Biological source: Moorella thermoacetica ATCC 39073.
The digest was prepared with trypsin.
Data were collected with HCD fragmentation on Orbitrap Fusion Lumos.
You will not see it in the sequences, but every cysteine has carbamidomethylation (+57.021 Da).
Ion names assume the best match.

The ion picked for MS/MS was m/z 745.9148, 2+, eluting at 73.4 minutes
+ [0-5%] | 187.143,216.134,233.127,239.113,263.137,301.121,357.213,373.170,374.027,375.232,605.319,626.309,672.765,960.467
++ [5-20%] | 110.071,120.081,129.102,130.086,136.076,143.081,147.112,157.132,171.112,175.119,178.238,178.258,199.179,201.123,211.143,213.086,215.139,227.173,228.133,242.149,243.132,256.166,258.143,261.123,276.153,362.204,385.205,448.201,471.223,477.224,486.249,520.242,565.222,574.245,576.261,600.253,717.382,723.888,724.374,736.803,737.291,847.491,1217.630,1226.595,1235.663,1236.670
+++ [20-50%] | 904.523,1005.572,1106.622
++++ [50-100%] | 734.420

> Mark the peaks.
y1 (175.119), y3 (375.232), y6 (734.420), y7 (847.491), y8 (904.523), y9 (1005.572), y10 (1106.622), y11 (1235.663), b2 (143.081), b3 (256.166), b4 (385.205), b5 (486.249), b12 (1217.630), y6-NH3 (717.382), b7-H2O (626.309), a4 (357.213), int. GI (171.112), int. VT (201.123), int. IP (211.143), int. LE-CO (215.139), int. PY-CO (233.127), int. LE (243.132), int. PY (261.123), int. YV (263.137), imm. Y (136.076), y11+i (1236.670)

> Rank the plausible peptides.
AALETTGIPYVTVR 99%

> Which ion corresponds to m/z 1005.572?
The ion at m/z 1005.572 is y9, corresponding to the last 9 residues (TGIPYVTVR), charge 1+.